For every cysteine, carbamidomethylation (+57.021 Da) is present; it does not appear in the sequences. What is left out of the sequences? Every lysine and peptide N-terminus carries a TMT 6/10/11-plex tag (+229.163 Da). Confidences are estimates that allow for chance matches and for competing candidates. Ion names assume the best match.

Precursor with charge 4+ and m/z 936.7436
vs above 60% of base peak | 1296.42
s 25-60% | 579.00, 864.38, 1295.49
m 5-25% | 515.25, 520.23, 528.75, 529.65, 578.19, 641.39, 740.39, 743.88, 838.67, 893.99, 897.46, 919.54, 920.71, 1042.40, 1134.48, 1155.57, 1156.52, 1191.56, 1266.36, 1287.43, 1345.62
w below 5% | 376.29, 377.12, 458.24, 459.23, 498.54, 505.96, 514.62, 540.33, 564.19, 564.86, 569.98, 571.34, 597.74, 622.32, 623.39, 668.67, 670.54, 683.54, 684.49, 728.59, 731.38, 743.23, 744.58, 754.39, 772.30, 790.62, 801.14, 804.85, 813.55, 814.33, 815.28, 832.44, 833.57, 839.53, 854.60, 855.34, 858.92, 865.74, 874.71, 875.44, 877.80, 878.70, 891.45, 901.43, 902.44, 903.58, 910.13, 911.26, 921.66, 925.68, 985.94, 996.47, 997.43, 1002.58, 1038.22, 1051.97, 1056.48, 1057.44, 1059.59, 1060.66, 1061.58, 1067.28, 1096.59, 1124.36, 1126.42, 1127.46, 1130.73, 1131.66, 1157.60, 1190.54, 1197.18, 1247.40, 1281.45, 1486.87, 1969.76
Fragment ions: 622.32 = y3 | 838.67 = y5 | 874.71 = y12 2+ | 1295.49 = y19 2+ | 458.24 = b2 | 731.38 = b4 | 832.44 = b5 | 919.54 = b6 | 1056.48 = b7 | 528.75 = b7 2+ | 1155.57 = b8 | 578.19 = b8 2+ | 683.54 = b10 2+ | 813.55 = b12 2+ | 877.80 = b13 2+ | 901.43 = b6-H2O | 833.57 = b5 isotope | 839.53 = y5 isotope | 902.44 = b6-H2O isotope | 920.71 = b6 isotope | 1156.52 = b8 isotope
Best match: IDICTSHVPLIFQENFDYQSLRTDFVK
Reliability: very strong
Chemical formula: C165[13C]8H265N39[15N]2O49S; Share of listed intensity explained: 27%; Protein: Translation initiation factor eIF2B subunit epsilon (GCD6, P32501); Species: Saccharomyces cerevisiae; Neutral mass: 3742.945 Da; Residues whose order the peaks leave open: I1-D2, I3-C4, P9-L10, I11-F12, E14-N15, F16-R22, T23-D24, F25-K27

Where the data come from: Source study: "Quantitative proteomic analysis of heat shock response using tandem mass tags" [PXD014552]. The specimen is from Saccharomyces cerevisiae. Reduction (TCEP), alkylation (iodoacetamide), chloroform-methanol cleanup, trypsin digestion, Sep-Pak desalting, TMT 2-plex labelling, basic-pH C18 fractionation into super-fractions, nano-LC C18 on Orbitrap Fusion/Lumos with CID MS2 ion trap and SPS-HCD MS3 (multinotch). Sample conditions: run type: fraction series; method: TMT 2-plex, multinotch SPS-MS3, Orbitrap Fusion; fraction: super-fraction 12. Expect fragment mass errors of up to 0.5 m/z.